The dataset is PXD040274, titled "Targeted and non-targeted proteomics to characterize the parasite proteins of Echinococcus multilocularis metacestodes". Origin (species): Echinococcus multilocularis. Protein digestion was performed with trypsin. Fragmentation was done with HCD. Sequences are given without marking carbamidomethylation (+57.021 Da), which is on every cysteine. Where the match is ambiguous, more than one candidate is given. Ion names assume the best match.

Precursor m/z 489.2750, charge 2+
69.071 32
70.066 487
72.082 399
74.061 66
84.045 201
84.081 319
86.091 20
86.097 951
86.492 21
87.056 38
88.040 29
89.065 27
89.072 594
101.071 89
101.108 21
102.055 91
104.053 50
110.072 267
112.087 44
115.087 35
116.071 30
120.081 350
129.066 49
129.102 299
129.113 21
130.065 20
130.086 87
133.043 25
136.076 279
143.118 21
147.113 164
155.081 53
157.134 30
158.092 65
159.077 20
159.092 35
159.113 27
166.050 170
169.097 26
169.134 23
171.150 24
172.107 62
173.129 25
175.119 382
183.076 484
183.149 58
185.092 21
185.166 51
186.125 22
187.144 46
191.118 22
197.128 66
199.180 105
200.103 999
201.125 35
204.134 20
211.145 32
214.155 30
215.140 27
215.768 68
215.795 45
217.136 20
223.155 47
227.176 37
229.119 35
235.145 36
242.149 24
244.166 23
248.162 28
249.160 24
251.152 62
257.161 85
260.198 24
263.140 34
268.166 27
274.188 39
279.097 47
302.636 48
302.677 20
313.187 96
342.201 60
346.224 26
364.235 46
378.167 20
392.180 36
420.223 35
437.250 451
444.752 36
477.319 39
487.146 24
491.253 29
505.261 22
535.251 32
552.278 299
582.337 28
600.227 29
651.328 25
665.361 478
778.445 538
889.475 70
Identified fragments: {"175.119": "y1 +R", "274.188": "y2 +V", "437.250": "y3 +Y", "552.278": "y4 +D", "665.361": "y5 +I", "778.445": "y6 +I", "200.103": "b2 +AQ", "313.187": "b3 +I", "158.092": "y1-NH3", "257.161": "y2-NH3", "420.223": "y3-NH3", "535.251": "y4-NH3", "889.475": "y7-NH3", "444.752": "y7-H2O^2", "183.076": "b2-NH3", "172.107": "a2", "199.180": "int. II-CO", "201.125": "int. ID-CO", "214.155": "int. QI-CO", "227.176": "int. II", "229.119": "int. ID", "235.145": "int. YV-CO", "242.149": "int. QI", "263.140": "int. YV", "279.097": "int. DY", "342.201": "int. IID", "378.167": "int. DYV", "392.180": "int. IDY", "491.253": "int. IDYV", "72.082": "immonium V", "84.045": "immonium Q-NH3", "86.097": "immonium L/I", "88.040": "immonium D", "101.071": "immonium Q", "112.087": "immonium R-NH3", "129.113": "immonium R", "136.076": "immonium Y"}
Shortlist: {"AQIIDYVR": "firm"}
Elemental formula: C44H72N12O13
Calculated monoisotopic mass: 976.5342 Da
Error: +1.3 ppm
Intensity explained: 59%
Cleavages seen: 6 of 7
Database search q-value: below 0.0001
Source protein: Lysine--tRNA ligase (A0A068Y2T6)
Position in protein: 223-230
Residues the ladder does not order: A1-Q2